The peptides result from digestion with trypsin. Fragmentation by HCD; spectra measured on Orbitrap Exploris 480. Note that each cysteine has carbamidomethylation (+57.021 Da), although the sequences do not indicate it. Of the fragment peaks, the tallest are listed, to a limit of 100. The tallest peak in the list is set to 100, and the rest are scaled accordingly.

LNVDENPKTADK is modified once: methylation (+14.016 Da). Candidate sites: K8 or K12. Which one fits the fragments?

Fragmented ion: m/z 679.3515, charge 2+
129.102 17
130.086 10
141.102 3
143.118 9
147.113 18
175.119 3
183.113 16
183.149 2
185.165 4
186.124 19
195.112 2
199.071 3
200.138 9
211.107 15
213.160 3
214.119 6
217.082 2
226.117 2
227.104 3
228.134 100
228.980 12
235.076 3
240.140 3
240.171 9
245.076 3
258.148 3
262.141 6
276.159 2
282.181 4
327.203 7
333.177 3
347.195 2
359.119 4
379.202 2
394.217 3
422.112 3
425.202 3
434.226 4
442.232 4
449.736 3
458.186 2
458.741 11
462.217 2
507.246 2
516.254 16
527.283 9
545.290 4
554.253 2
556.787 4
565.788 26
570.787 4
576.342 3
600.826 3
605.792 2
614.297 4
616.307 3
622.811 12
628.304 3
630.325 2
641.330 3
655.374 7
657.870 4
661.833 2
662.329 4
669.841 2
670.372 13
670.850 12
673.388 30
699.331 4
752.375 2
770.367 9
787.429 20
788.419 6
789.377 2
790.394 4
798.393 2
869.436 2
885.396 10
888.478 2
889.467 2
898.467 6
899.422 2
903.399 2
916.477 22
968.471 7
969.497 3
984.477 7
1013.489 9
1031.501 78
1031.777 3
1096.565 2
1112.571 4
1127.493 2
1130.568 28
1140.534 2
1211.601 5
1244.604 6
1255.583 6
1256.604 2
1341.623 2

The modification is assigned to K8: LNVDENPK(me)TADK. y1 at 147.113, y2 at 262.141 and b11 at 1211.601: consistent with K8, not with K12.

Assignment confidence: 90%
Explained peaks:
129.102 → y1-H2O
130.086 → y1-NH3
147.113 → y1
186.124 → int. NV-CO
200.138 → a2
211.107 → b2-NH3
214.119 → int. NV
217.082 → int. DE-CO
228.134 → b2
240.171 → int. PK(me)
245.076 → int. DE
262.141 → y2
327.203 → b3
333.177 → y3
359.119 → int. DEN
394.217 → y7++
425.202 → b4-NH3
434.226 → y4
442.232 → b4
449.736 → y8-H2O++
458.186 → int. NVDE
458.741 → y8++
507.246 → y9-H2O++
516.254 → y9++
527.283 → int. PK(me)TAD
556.787 → y10-H2O++
565.788 → y10++
576.342 → y5
614.297 → y11-NH3++
622.811 → y11++
655.374 → y6-H2O
673.388 → y6
787.429 → y7
898.467 → y8-H2O
916.477 → y8
1013.489 → y9-H2O
1031.501 → y9
1096.565 → b10
1130.568 → y10
1211.601 → b11
1244.604 → y11